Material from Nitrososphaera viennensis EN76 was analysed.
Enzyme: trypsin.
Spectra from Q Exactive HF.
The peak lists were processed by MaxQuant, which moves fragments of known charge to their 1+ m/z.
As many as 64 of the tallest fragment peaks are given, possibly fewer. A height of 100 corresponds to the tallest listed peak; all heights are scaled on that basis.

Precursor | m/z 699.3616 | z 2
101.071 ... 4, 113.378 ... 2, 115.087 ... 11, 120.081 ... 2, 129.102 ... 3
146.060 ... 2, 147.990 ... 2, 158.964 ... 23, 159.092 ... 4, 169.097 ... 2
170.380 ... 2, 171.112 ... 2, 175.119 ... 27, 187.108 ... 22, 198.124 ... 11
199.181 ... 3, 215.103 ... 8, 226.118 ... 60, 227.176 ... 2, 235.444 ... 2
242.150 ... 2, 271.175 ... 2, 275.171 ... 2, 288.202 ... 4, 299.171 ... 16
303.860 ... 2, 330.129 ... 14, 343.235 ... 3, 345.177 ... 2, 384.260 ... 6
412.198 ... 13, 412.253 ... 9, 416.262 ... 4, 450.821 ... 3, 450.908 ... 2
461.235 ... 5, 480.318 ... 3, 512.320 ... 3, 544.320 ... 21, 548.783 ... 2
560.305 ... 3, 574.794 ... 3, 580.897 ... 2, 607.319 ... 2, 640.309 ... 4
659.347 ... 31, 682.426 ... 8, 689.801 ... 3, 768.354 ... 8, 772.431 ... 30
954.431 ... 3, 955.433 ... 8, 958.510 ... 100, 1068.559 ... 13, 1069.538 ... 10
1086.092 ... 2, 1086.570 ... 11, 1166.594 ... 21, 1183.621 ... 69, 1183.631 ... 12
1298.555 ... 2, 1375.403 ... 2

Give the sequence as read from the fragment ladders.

The neutral mass of the precursor (m/z 699.3616, 2+) is 1396.709 Da.

Take water plus a proton (19.018) as the start and read the y series from the C-terminus:
y1 175.119: +156.101 = R
y2 288.202: +113.083 = L/I
y3 416.262: +128.060 = Q
y4 544.320: +128.058 = Q
y5 659.347: +115.027 = D
y6 772.431: +113.084 = L/I
y7 958.510: +186.079 = W
y8 1086.570: +128.060 = Q
y9 1183.621: +97.051 = P
Final y -> MH+: 214.09 = possibly D + V

That gives (214.09 Da)PQWLDQQLR; these steps do not settle the rest. Each L may be isoleucine.

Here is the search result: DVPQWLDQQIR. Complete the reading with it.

214.09: DV, 214.095 by calculation
The whole peptide comes to 1396.710 Da, against 1396.709 measured.

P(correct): 99%
Matched peaks:
| m/z | ion |
|---|---|
| 175.119 | y1 +R |
| 288.202 | y2 +I |
| 416.262 | y3 +Q |
| 544.320 | y4 +Q |
| 659.347 | y5 +D |
| 772.431 | y6 +L |
| 958.510 | y7 +W |
| 1086.570 | y8 +Q |
| 1183.621 | y9 +P |
| 215.103 | b2 +DV |
| 271.175 | y2-NH3 |
| 1068.559 | y8-H2O |
| 1069.538 | y8-NH3 |
| 1166.594 | y9-NH3 |
| 187.108 | a2 |
| 198.124 | int(PQ-CO) |
| 226.118 | int(PQ) |
| 242.150 | int(QI) |
| 412.198 | int(PQW) |
| 640.309 | int(PQWLD) |
| 101.071 | imm Q |
| 159.092 | imm W |